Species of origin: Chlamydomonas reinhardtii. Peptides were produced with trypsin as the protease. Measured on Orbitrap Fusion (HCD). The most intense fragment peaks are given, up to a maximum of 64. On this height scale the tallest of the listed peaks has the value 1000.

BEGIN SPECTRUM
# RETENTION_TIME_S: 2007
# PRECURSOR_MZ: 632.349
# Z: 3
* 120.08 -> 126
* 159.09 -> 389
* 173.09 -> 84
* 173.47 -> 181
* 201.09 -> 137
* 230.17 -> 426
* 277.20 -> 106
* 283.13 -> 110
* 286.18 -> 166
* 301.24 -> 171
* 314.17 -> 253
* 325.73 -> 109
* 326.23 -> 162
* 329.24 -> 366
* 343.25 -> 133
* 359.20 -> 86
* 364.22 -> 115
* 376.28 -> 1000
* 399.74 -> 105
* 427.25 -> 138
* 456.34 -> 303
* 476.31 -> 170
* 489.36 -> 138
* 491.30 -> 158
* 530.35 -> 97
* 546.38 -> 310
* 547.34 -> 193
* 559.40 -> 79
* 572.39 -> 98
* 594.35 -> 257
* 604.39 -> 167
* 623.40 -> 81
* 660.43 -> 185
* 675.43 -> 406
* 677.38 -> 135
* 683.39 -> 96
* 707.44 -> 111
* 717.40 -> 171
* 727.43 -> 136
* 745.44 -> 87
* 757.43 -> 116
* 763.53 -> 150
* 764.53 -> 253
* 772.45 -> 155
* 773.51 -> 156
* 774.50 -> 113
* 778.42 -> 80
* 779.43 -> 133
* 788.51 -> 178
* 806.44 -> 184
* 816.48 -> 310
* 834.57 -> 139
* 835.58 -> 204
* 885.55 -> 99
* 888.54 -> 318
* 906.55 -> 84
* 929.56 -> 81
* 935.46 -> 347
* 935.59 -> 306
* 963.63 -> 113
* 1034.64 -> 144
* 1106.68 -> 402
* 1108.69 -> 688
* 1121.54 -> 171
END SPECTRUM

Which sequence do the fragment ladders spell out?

The neutral mass calculated from the precursor m/z 632.349 and charge 3+ is 1894.025 Da.

y series, read from the C-terminus, beginning at water plus a proton (19.018):
y1 376.28: +357.26 = K(+229.16)
y2 489.36: +113.08 = L/I
y3 546.38: +57.02 = G
y4 675.43: +129.05 = E
y5 774.50: +99.07 = V
From the last y ion to the intact peptide (MH+): 1120.53 = residues left unassigned

The b series goes from the N-terminus, and its starting value is a proton (1.007):
b(n) 677.38: +676.37 = residues left unassigned
b(n) 806.44: +129.06 = E
b(n) 935.46: +129.02 = E
b(n) 1121.54: +186.08 = W

These steps get as far as [676.37]EEWVEGLK[+229.1629], leaving the gaps open. Each L may be isoleucine.

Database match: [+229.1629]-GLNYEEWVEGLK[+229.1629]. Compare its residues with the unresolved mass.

676.37: [+229.1629]-GLNY, 676.375 by calculation
The whole peptide comes to 1894.024 Da, against 1894.025 measured.

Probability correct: 0.98
Explained peaks: 376.28: y1, 230.17: tag ion, 675.43: y4, 159.09: immonium W, 935.46: b6, 546.38: y3, 806.44: b5, 1121.54: b7, 489.36: y2, 677.38: b4, 774.50: y5, 778.42: a5